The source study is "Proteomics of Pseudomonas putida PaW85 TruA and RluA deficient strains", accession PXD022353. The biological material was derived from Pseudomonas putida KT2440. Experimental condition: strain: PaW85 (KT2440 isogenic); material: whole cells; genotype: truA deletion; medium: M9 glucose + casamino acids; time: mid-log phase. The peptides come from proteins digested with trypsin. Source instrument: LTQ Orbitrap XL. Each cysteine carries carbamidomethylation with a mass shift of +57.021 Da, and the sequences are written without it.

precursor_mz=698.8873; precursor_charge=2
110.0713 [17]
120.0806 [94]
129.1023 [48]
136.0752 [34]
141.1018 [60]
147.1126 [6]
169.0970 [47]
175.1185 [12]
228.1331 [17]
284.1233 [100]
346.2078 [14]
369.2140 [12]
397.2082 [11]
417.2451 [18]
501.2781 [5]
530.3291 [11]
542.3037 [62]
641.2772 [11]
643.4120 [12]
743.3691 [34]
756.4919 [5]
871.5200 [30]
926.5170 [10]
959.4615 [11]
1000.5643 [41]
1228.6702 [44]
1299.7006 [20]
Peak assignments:
147.11 → y1
346.21 → y4
417.25 → y5
530.33 → y6
643.41 → y7
756.49 → y8
871.52 → y9
1000.56 → y10
1228.67 → y12
1299.70 → y13
169.10 → b2
284.12 → b3
397.21 → b4
641.28 → b6
129.10 → y1-H2O
141.10 → a2
369.21 → a4
Likeliest peptide: PADLEDILLAGAAK
ID confidence: secure
Competing matches: none
Formula: C62H105N15O21
Calculated mass: 1395.7609 Da
Mass error: -0.6 ppm
Backbone bonds with an ion: 11 of 13
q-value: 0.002
Protein match: Tryptophan--tRNA ligase (trpS, Q88NA1)
Order not fixed by the main ion series: G11-A13